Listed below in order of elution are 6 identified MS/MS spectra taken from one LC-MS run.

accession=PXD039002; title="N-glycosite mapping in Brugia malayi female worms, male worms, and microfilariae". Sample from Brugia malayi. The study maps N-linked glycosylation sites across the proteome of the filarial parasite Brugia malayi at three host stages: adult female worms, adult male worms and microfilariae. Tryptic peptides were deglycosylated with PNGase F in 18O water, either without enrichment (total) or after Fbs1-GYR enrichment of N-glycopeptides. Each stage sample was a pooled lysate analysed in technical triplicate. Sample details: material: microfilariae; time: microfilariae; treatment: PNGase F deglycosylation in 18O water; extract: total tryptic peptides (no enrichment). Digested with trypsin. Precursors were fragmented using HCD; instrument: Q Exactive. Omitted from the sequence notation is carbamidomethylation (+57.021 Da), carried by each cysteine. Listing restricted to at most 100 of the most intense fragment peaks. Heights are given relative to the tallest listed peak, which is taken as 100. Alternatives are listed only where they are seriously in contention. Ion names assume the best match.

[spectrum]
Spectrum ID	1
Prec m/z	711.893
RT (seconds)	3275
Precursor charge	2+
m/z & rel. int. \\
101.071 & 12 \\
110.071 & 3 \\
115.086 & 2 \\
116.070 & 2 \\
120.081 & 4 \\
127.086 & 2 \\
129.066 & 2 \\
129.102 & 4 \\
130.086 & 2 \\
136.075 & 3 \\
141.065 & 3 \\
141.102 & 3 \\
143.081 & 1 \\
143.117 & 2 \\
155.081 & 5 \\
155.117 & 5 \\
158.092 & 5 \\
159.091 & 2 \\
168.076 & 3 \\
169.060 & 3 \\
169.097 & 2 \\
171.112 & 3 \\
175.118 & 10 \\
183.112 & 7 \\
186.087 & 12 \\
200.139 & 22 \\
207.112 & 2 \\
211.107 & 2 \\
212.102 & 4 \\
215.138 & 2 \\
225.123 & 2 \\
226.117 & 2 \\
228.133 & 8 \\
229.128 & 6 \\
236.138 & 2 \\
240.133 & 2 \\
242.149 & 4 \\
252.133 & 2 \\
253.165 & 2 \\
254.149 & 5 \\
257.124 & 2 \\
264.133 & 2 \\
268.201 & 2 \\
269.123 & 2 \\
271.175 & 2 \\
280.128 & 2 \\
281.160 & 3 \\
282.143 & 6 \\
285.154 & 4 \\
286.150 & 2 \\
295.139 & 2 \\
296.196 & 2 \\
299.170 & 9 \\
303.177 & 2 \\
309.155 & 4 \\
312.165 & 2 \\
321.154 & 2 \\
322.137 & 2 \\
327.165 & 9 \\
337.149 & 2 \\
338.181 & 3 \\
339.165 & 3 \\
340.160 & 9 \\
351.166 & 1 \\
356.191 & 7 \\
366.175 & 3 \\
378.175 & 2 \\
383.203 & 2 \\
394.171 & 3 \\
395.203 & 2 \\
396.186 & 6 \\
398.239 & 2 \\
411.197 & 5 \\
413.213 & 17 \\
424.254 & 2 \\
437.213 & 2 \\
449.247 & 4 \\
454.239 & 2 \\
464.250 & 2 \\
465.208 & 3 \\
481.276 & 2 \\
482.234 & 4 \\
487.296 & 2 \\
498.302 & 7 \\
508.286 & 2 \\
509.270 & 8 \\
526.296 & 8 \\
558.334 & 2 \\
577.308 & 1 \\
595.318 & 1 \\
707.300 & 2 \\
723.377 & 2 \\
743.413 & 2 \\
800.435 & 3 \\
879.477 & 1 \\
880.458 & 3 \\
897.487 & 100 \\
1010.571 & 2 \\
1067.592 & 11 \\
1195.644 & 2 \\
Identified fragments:
y9+	897.487
a2+	200.139
b4+	413.213
int QG	186.087
imm Q	101.071
y11+	1067.592
y1+	175.118
int PGGQ	340.160
int LQG	299.170
b2+	228.133
b5-NH3+	509.270
b5+	526.296
b3+	356.191
a5+	498.302
b4-NH3+	396.186
y1-NH3+	158.092
int PGGQA	411.197
int PG	155.081
int PGG	212.102
int PGGQAA	482.234
int LQ	242.149
y9++	449.247
y9-NH3+	880.458
b3-H2O+	338.181
y8+	800.435
int GI	171.112
b3-NH3+	339.165
y4+	487.296
int GI-CO	143.117
y10+	1010.571
b5-H2O+	508.286
b4-H2O+	395.203
y5+	558.334
y12+	1195.644
y2-NH3+	286.150
int AA-CO	115.086
y7+	743.413
y2+	303.177
b2-NH3+	211.107
int GQA	257.124
int PG-CO	127.086
int AA	143.081
Peptide matches:
#1 NLQGIPGGQAALQR: confident, 99%
Elemental formula: C60H103N21O19
Explained intensity: 67%
Bond coverage: 10 of 13

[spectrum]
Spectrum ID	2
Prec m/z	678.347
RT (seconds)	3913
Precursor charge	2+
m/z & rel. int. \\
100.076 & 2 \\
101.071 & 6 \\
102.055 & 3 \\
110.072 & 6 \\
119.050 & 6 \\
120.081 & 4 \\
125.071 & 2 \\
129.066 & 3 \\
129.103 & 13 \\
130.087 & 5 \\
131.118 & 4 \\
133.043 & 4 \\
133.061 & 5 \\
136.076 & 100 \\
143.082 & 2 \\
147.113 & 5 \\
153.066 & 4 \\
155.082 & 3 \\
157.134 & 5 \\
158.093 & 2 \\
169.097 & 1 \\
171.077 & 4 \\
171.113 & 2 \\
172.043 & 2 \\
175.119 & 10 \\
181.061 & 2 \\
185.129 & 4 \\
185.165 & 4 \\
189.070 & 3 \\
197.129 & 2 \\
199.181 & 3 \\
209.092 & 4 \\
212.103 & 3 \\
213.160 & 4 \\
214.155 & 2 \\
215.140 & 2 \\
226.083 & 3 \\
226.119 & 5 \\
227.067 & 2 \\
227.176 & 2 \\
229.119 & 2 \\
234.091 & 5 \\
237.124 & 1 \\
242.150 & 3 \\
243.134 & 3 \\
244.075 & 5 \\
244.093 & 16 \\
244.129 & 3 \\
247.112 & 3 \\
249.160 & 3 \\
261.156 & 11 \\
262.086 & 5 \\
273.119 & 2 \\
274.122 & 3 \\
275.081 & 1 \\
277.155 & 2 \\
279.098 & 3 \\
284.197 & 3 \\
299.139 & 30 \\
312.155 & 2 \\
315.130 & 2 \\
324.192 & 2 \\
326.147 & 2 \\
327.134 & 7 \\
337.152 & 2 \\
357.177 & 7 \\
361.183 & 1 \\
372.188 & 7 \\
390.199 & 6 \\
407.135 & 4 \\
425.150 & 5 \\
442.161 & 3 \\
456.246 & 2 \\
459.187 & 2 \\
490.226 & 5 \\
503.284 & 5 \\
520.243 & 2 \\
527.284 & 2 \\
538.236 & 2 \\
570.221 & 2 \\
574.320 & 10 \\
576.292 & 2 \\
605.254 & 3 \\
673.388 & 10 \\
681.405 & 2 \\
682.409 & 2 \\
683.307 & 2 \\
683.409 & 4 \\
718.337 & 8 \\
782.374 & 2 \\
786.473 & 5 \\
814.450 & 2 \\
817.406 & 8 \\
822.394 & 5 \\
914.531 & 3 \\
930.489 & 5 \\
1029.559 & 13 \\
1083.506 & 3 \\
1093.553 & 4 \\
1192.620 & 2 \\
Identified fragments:
imm Y	136.076
a2+	299.139
int DQ	244.093
y9+	1029.559
y1-H2O+	129.103
y2+	261.156
y6+	673.388
y5+	574.320
y3-H2O+	372.188
b2+	327.134
int DQL	357.177
imm Q	101.071
y3+	390.199
y7+	786.473
y1+	147.113
y4+	503.284
int AI-CO	157.134
y1-NH3+	130.087
int LV-CO	185.165
int LV	213.160
int AI	185.129
b3+	442.161
int LVA	284.197
y2-NH3+	244.129
int QL	242.150
int IE	243.134
y8+	914.531
imm E	102.055
int YD	279.098
int IE-CO	215.140
b4+	570.221
y10+	1192.620
int QL-CO	214.155
int DQLV	456.246
b5+	683.307
int VA	171.113
b6+	782.374
int YDQL	520.243
Peptide matches:
#1 YYDQLVAIENK: confident, 99%
Elemental formula: C62H94N14O20
Explained intensity: 61%
Bond coverage: 10 of 10
Protein's organism: Brugia malayi

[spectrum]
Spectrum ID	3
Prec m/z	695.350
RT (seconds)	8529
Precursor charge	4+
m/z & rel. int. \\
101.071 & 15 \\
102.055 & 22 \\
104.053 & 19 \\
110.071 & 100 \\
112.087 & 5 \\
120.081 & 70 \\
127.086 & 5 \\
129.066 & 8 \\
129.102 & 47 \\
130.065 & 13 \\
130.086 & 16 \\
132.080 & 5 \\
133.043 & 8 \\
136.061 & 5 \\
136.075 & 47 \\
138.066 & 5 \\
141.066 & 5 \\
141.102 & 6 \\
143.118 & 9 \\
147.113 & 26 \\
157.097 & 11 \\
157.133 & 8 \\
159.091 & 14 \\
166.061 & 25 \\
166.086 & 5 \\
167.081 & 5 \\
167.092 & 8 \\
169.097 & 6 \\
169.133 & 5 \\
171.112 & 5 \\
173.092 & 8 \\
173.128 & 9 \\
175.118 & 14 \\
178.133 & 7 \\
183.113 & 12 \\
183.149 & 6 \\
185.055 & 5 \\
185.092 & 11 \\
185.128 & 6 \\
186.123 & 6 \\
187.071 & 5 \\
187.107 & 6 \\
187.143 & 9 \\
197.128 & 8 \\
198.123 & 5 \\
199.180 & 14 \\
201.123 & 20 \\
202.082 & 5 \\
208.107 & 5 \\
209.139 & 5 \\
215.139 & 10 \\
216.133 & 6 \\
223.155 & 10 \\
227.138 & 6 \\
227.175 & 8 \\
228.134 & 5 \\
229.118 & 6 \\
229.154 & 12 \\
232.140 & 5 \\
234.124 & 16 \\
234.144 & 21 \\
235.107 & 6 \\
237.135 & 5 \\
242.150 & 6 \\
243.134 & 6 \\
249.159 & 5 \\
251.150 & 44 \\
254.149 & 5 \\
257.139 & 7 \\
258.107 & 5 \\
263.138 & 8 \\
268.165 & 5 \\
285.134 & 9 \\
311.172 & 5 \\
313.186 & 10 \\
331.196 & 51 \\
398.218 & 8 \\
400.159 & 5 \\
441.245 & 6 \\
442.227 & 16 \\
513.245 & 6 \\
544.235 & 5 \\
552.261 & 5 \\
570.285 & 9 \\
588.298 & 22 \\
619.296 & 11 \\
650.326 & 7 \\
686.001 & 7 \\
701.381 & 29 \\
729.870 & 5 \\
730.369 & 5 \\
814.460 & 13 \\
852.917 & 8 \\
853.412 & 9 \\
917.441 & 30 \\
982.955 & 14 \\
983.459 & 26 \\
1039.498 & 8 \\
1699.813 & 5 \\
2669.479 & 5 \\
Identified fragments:
imm H	110.071
imm F	120.081
y3+	331.196
y1-H2O+	129.102
b2+	251.150
b17++	917.441
y6+	701.381
b18++ isotope	983.459
y1+	147.113
y5+	588.298
imm E	102.055
y2+	234.144
int DL-CO	201.123
imm M	104.053
y1-NH3+	130.086
y4-NH3+	442.227
imm Q	101.071
b18++	982.955
int IL-CO	199.180
y7+	814.460
int PS	185.092
y3-H2O++	157.097
int LE-CO	215.139
a2+	223.155
y3-H2O+	313.186
b16++ isotope	853.412
int HF	285.134
y5-H2O+	570.285
int GI-CO	143.118
b3+	398.218
b16++	852.917
int GA	129.066
int IL	227.175
b19++	1039.498
int HF-CO	257.139
y4-H2O+	441.245
y2-H2O+	216.133
int LE	243.134
b4+	513.245
int DL	229.118
int PS-H2O	167.081
int NS	202.082
int HV-CO	209.139
int GI	171.112
int EQ	258.107
int HFD	400.159
int HV	237.135
Peptide matches:
#1 IHFDLDNSGILHVDGAEMLLEQPSK: fairly confident, 90%
Elemental formula: C122H192N32O40S
Explained intensity: 66%
Bond coverage: 11 of 24
Protein's organism: Brugia malayi

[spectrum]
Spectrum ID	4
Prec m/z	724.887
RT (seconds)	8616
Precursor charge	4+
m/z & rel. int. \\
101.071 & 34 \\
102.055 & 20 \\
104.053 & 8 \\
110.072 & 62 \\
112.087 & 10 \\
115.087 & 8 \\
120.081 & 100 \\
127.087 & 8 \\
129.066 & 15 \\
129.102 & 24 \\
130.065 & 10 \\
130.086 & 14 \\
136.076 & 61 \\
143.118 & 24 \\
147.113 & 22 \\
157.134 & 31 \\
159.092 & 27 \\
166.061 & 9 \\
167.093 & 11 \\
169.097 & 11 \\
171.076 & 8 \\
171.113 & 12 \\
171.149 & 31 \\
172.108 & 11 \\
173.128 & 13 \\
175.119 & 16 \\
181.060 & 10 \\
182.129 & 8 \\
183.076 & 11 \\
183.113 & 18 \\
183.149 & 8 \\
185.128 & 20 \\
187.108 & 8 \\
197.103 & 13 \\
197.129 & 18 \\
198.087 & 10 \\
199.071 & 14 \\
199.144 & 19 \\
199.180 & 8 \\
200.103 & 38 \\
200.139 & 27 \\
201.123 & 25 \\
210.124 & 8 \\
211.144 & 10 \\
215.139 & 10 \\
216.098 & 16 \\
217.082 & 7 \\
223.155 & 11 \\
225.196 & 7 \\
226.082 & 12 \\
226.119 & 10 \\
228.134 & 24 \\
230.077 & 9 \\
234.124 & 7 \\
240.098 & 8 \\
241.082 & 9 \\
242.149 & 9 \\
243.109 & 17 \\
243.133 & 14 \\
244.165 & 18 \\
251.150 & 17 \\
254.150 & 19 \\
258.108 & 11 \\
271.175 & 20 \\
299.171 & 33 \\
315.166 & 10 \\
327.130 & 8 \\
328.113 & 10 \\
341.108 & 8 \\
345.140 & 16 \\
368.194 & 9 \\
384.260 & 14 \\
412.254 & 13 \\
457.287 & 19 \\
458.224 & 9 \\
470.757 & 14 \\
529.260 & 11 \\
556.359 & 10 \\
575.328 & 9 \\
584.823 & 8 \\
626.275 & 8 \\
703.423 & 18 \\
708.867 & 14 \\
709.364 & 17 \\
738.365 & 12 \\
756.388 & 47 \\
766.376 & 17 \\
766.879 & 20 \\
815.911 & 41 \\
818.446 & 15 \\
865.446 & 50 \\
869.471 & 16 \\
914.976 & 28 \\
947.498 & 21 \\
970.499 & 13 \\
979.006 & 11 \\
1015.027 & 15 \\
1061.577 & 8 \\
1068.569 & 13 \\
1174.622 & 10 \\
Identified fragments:
imm F	120.081
y15++	865.446
b8+	756.388
y14++	815.911
imm Q	101.071
b4+	299.171
a2+	157.134
y16++	914.976
int GGI	228.134
y1-H2O+	129.102
y1+	147.113
y8+	947.498
y13++ isotope	766.879
imm E	102.055
b2+	185.128
a4+	271.175
y4+	457.287
y6+	703.423
y2+	244.165
y13++	766.376
y12++ isotope	709.364
b9+	869.471
int SQE	345.140
y7+	818.446
a5+	384.260
y1-NH3+	130.086
y12++	708.867
b5+	412.254
y17-NH3++	970.499
b11+	1068.569
y17++	979.006
y5+	556.359
y10+	1174.622
imm R-NH3	112.087
int GGIS	315.166
int ISQE	458.224
b3+	242.149
int SQE-H2O	327.130
Peptide matches:
#1 IAGGISQEIAQVVVDNQNIEDFVGRPK: confident, 99%
Elemental formula: C126H206N36O42
Explained intensity: 48%
Bond coverage: 20 of 26
Protein's organism: Brugia malayi

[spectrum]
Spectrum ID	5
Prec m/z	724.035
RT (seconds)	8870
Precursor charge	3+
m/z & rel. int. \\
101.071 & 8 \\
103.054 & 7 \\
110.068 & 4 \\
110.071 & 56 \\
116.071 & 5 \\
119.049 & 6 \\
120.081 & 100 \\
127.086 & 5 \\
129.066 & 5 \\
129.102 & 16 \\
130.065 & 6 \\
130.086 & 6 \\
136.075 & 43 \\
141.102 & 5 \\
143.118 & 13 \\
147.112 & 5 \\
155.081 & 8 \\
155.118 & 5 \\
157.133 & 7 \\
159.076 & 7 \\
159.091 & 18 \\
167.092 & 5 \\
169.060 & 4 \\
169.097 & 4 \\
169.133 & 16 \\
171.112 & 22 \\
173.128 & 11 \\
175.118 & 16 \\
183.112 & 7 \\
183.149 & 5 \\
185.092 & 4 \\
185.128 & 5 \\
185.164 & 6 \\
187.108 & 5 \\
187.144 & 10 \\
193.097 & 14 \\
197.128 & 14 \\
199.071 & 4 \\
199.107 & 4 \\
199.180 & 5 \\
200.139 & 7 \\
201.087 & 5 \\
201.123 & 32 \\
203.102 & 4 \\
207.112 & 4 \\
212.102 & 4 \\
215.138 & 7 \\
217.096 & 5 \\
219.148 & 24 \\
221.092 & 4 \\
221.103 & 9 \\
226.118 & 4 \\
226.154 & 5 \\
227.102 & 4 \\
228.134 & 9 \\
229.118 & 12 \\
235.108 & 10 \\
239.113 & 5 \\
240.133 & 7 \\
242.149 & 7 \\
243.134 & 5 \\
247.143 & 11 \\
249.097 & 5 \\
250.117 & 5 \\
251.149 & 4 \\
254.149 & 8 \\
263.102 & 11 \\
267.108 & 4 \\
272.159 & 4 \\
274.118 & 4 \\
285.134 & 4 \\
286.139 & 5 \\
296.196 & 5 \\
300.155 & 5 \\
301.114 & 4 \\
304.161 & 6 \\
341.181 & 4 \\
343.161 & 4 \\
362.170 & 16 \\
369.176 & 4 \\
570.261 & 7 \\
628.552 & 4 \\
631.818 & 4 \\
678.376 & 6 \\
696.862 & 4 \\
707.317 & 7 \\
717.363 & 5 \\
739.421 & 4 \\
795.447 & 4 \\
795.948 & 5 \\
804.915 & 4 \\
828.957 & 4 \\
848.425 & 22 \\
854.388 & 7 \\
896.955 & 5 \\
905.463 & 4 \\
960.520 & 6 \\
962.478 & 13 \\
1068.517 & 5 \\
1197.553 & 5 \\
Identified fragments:
imm F	120.081
imm H	110.071
a2+	219.148
y14++	848.425
y1+	175.118
b3+	362.170
y16++	962.478
b2+	247.143
int IGT-H2O	254.149
y5+	707.317
y6+	854.388
y4+	570.261
y2+	304.161
int DIG	286.139
y8+	1068.517
y9+	1197.553
int IGT	272.159
Peptide matches:
#1 VFDIGTLNLETIFHHEER: confident, 99%
Elemental formula: C98H148N26O30
Explained intensity: 34%
Bond coverage: 10 of 17
Protein's organism: Brugia malayi

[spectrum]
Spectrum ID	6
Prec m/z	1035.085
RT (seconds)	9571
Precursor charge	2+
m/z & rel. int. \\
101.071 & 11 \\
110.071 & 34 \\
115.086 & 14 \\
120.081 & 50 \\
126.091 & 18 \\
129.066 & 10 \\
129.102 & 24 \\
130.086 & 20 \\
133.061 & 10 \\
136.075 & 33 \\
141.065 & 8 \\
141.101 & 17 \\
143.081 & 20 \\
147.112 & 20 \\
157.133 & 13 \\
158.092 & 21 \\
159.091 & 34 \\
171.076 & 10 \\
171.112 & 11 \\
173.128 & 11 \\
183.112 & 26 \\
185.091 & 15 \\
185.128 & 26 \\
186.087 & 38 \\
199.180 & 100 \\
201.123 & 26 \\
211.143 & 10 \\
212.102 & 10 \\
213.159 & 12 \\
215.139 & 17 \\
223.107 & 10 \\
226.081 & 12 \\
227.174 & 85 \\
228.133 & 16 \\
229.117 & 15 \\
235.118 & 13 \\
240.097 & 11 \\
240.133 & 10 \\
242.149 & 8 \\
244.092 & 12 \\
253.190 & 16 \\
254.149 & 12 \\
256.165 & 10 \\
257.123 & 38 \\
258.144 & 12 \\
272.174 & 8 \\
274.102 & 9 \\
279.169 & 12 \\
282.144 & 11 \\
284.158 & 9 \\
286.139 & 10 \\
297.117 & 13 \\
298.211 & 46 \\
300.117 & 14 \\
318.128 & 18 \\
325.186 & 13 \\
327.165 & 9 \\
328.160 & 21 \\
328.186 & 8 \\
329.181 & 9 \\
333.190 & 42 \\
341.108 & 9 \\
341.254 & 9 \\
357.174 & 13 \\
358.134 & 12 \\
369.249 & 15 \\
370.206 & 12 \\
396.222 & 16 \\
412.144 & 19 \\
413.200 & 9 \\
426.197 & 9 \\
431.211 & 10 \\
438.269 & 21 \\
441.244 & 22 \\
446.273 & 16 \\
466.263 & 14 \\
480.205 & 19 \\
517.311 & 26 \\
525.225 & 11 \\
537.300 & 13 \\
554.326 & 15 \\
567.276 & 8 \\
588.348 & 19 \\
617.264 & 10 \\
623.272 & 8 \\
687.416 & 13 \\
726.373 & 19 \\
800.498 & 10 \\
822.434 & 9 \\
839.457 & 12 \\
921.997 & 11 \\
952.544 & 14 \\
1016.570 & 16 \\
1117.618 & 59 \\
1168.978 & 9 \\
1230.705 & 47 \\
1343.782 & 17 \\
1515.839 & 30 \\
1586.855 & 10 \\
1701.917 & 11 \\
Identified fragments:
a2+	199.180
b2+	227.174
y10+	1117.618
y11+	1230.705
b3+	298.211
y2+	333.190
int AN	186.087
int AAN	257.123
imm W	159.091
y14+	1515.839
int IA	185.128
int DL-CO	201.123
y4+	517.311
y1-H2O+	129.102
int AANA	328.160
int AN-CO	158.092
y1+	147.112
int AA	143.081
y1-NH3+	130.086
y5+	588.348
b8+	726.373
int TTD	318.128
int IT	215.139
y12+	1343.782
y3+	446.273
y9+	1016.570
b6+	554.326
b4+	369.249
int DL	229.117
int AA-CO	115.086
b5-NH3+	466.263
b10+	952.544
int TTD-H2O	300.117
y6+	687.416
b6-NH3+	537.300
int IA-CO	157.133
int AGDL	357.174
int AGD	244.092
int IV	213.159
b9+	839.457
int NAGD	358.134
int IAAN	370.206
int AG-CO	101.071
int VA	171.112
y18++	921.997
int GDL	286.139
int IAA	256.165
y15+	1586.855
int AG	129.066
y7+	800.498
int ITTD	431.211
a4+	341.254
b9-NH3+	822.434
int VAA	242.149
int DIV	328.186
Peptide matches:
#1 IIAANAGDLITTDIVAALWK: confident, 99%
Elemental formula: C95H157N23O28
Explained intensity: 65%
Bond coverage: 16 of 19
Protein's organism: Brugia malayi